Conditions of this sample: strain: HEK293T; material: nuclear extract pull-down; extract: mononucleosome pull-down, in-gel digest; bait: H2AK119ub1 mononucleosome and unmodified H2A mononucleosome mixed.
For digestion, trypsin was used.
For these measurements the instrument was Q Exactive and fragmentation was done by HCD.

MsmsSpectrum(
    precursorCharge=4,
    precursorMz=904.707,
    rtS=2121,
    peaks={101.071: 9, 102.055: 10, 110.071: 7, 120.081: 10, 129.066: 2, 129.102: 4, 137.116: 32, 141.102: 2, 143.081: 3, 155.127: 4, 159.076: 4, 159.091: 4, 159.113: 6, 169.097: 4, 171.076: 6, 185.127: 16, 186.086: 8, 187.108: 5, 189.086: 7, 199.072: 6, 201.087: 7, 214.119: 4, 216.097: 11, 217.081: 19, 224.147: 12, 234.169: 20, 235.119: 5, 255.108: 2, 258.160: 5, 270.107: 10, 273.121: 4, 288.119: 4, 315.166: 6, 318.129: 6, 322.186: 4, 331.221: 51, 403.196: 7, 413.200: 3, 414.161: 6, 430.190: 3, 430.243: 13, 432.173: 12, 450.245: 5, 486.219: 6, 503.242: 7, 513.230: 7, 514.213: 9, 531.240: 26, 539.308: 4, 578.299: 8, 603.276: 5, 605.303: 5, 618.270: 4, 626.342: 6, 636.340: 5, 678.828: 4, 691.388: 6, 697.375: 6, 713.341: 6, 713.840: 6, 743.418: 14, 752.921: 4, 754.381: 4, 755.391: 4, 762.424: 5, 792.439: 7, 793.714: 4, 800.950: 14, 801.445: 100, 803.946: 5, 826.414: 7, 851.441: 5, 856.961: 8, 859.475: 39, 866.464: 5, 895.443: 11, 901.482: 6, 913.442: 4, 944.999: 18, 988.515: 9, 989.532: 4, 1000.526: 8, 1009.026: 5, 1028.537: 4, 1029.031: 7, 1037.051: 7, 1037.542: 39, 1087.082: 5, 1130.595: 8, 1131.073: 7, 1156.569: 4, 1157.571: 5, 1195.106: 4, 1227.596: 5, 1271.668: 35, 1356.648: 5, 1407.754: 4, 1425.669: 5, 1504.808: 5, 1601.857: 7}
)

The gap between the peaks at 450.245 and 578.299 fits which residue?
The residue mass of glutamine (Q) is 128.059, which matches the gap of 128.054.

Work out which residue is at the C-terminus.
Residue: arginine (R).

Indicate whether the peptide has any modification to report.
Yes: a heavy SILAC label on K7, a heavy SILAC label on K23 and a heavy SILAC label on R34.

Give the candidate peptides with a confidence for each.
TDTNVSK[+8.0142]PSFAAESVGQSAEPPK[+8.0142]PSVEPALQQHR[+10.0083]
Estimated confidence: high

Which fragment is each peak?
101.071 [imm. Q] | 102.055 [imm. E] | 110.071 [imm. H] | 120.081 [imm. F] | 141.102 [int PA-CO] | 143.081 [int AA] | 159.076 [int SA] | 159.113 [int VS-CO] | 169.097 [int PA] | 185.127 [y1] | 186.086 [int GQ] | 187.108 [int VS] | 189.086 [a2] | 199.072 [b2-H2O] | 201.087 [int AE] | 214.119 [int NV] | 216.097 [int TN] | 217.081 [b2] | 224.147 [int SK[+8.0142]] | 234.169 [int K[+8.0142]P] | 270.107 [int AES-H2O] | 288.119 [int AES] | 315.166 [int TNV] | 318.129 [b3] | 322.186 [y2] | 331.221 [int PPK[+8.0142]] | 403.196 [int PSFA] | 413.200 [int PSVE] | 414.161 [b4-H2O] | 430.190 [int DTNV] | 430.243 [y7(2+)] | 432.173 [b4] | 450.245 [y3] | 503.242 [a5] | 513.230 [b5-H2O] | 514.213 [b5-NH3] | 531.240 [b5] | 578.299 [y4] | 603.276 [int PSFAAE] | 605.303 [b12-H2O(2+)] | 618.270 [b6] | 636.340 [y11(2+)] | 678.828 [b13(2+)] | 691.388 [y5] | 713.341 [b14-H2O(2+)] | 713.840 [b14-NH3(2+)] | 752.921 [y13(2+)] | 754.381 [b7] | 762.424 [y6] | 792.439 [y14-H2O(2+)] | 801.445 [y14(2+)] | 851.441 [b8] | 856.961 [y15-H2O(2+)] | 859.475 [y7] | 901.482 [y16(2+)] | 944.999 [y17(2+)] | 988.515 [y8] | 1000.526 [y18-NH3(2+)] | 1009.026 [y18(2+)] | 1028.537 [y19-H2O(2+)] | 1029.031 [y19-NH3(2+)] | 1037.542 [y19(2+)] | 1087.082 [y20(2+)] | 1130.595 [y21(2+)] | 1156.569 [b11] | 1157.571 [b11 iso1] | 1195.106 [y22(2+)] | 1227.596 [b12] | 1271.668 [y11] | 1356.648 [b13] | 1425.669 [b14-H2O]

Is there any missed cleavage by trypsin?
Zero missed sites.

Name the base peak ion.
The m/z 801.445 peak is y14(2+), meaning the last 14 residues (PPKPSVEPALQQHR), charge 2+.